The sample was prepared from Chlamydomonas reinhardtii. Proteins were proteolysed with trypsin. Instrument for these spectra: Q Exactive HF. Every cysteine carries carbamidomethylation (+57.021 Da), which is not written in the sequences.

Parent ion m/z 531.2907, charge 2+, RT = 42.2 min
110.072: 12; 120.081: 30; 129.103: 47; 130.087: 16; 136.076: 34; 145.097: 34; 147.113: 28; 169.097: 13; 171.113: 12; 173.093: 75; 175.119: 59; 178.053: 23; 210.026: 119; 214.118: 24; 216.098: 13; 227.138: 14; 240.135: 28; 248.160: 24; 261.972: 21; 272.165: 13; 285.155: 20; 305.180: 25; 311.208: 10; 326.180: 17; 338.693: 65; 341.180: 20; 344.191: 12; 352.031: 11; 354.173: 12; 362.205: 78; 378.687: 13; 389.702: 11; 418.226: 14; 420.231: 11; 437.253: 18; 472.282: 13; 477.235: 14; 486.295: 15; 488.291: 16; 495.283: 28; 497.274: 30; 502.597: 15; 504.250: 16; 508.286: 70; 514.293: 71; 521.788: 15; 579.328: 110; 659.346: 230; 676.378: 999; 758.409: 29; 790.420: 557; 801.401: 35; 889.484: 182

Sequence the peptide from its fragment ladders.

From precursor m/z 531.2907 and charge 2+, the neutral mass comes to 1060.567 Da.

y series read C-terminus first; origin at water plus a proton (19.018):
y1 175.119: +156.101 = R
y3 437.253: +262.134 = a gap consistent with V + Y
y4 508.286: +71.033 = A
y5 579.328: +71.042 = A
y6 676.378: +97.050 = P
y7 790.420: +114.042 = N
y8 889.484: +99.064 = V
Whole peptide (MH+) minus the last y ion: 172.09 = a gap consistent with A + T

Stepping through the b ions from the N-terminus, beginning from a proton (1.007):
b2 173.093: +172.086 = a gap consistent with A + T
b3 272.165: +99.072 = V

Result: [gap 172.086]VNPAA[gap 262.134]R, incomplete where a mass is shown.

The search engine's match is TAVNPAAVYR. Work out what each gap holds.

The gap of 172.086 is TA, calculated 172.085.
The gap of 262.134 is VY, calculated 262.132.
Peptide mass: 1060.567 Da (calculated).

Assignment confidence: very high
Peak labels: 676.378 y6; 790.420 y7; 659.346 y6-NH3; 889.484 y8; 579.328 y5; 173.093 b2; 508.286 y4; 338.693 y6++; 175.119 y1; 136.076 imm(Y); 145.097 a2; 240.135 int(PAA); 214.118 int(VN); 285.155 int(AVN); 437.253 y3; 272.165 b3; 169.097 int(PA); 171.113 int(AV); 420.231 y3-NH3